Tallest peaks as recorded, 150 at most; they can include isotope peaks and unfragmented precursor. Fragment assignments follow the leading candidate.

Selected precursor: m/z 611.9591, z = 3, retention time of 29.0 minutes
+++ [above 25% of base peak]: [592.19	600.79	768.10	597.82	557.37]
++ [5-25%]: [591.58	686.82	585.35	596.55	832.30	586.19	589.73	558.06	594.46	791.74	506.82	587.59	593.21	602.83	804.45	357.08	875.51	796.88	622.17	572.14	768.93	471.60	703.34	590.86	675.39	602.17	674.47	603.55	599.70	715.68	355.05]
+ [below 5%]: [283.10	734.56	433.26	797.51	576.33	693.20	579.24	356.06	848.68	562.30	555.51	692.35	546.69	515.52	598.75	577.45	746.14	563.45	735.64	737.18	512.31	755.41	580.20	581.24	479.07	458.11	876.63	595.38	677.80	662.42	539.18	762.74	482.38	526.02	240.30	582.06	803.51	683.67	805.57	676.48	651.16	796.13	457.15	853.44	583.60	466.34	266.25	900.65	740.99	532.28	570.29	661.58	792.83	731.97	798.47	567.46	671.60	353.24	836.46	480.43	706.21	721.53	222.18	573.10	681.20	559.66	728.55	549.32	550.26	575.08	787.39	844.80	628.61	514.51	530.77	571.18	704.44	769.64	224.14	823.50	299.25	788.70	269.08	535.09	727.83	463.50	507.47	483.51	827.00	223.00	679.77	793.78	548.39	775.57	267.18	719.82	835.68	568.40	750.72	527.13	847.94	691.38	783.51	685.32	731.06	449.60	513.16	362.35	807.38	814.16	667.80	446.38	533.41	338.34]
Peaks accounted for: b4 = 592.19; y13^2 = 768.10; y10^2 = 557.37; y14^2 = 832.30; y9^2 or b8-18^2 = 506.82; b4+i = 593.21; y7 = 804.45; y8 = 875.51; y6 = 675.39; y4 = 433.26; y5 = 562.30; y8+i = 876.63; y7+i = 805.57; y6+i = 676.48
Rank 1: (+43.01)-QKYEETHAELEASQK (confidence 70%) or QK(+43.01)YEETHAELEASQK (confidence 15%)
Same sequence; the site is what is uncertain.
Observed mass: 1832.855 Da

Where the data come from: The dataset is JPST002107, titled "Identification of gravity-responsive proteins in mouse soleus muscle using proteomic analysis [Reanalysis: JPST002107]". Organism: Mus musculus. Soleus muscle proteins, apparently split into soluble and insoluble fractions, tryptic digestion, LC-MS/MS data-dependent acquisition on LTQ Orbitrap Elite; Mascot search against UniProt, 1% FDR; label-free quantification in Progenesis. Sample conditions: strain: C57BL/6J; material: soleus muscle; treatment: hindlimb unloading. enzyme=trypsin. MS used: LTQ Orbitrap Elite. Fragments were measured at unit resolution, so match them within 0.5 m/z.